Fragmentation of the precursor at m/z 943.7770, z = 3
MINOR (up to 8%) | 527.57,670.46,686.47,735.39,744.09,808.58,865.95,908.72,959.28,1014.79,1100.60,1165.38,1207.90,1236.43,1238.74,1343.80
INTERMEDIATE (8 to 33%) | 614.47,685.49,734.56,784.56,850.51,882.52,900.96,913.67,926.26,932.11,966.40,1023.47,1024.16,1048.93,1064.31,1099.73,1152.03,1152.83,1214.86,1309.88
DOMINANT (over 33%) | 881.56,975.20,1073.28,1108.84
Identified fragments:
527.57 → y_5+
614.47 → y_6+
685.49 → y_7+
784.56 → y_8+
913.67 → y_9+
1099.73 → y_10+
1214.86 → y_11+
1343.80 → y_12+
975.20 → y_17++
1048.93 → y_18++
734.56 → b_6+
881.56 → b_7+
1238.74 → b_10+
670.46 → b_11++
744.09 → b_12++
808.58 → b_13++
865.95 → b_14++
959.28 → b_15++
1023.47 → b_16++
1073.28 → b_17++
1108.84 → b_18++
1152.03 → b_19++
1309.88 → b_22++
1014.79 → b_16-H2O++
1064.31 → b_17-H2O++
1236.43 → b_21-H2O++
686.47 → y_7+ 13C
735.39 → b_6+ 13C
882.52 → b_7+ 13C
1100.60 → y_10+ 13C
Top candidate: FR[+10.0083]GDTFFPPYTFEDWEVASSVEGK[+8.0142]
Probability: 0.99
Mods: a heavy SILAC label on R2 and a heavy SILAC label on K24
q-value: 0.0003
Order taken from the database: F1-F6, P8-Y10, S20-E22, G23-K24

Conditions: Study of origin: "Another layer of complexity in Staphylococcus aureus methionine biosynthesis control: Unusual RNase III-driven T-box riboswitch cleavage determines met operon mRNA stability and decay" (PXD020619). Species: Staphylococcus aureus subsp. aureus str. Newman. Experimental condition: strain: Newman; material: cells; medium: chemically defined medium without methionine; treatment: methionine addition after methionine deprivation; dose: 10 mM methionine. Enzymatic digestion was performed using trypsin. Fragment tolerance: 0.5 m/z.